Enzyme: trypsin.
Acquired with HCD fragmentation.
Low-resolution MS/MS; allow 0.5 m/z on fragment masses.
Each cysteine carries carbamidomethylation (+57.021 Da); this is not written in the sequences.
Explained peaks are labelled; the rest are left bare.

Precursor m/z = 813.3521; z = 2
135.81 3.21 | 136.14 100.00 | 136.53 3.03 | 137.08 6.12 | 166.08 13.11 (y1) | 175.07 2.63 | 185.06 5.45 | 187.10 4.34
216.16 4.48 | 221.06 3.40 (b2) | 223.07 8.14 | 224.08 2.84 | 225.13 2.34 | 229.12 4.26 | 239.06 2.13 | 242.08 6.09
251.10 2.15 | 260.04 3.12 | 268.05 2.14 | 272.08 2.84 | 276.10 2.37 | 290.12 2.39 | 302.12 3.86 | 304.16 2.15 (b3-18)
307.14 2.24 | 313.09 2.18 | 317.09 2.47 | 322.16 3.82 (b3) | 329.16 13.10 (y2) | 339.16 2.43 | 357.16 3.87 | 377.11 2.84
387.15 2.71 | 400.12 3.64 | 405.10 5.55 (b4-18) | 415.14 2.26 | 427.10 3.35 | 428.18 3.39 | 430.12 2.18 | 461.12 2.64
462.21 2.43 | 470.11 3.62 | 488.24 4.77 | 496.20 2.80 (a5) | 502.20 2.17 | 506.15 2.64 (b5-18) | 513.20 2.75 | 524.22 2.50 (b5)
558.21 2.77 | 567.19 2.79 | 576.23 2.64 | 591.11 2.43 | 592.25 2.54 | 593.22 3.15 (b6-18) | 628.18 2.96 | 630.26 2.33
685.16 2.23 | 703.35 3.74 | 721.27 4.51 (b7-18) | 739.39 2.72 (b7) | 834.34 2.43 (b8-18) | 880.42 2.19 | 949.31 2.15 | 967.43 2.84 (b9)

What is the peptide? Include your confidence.
YGTTTSQLDADGSYF, 99%

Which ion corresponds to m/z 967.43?
The peak at m/z 967.43 belongs to b9, i.e. the first 9 residues (YGTTTSQLD), charge 1+.

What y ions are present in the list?
y1 and y2.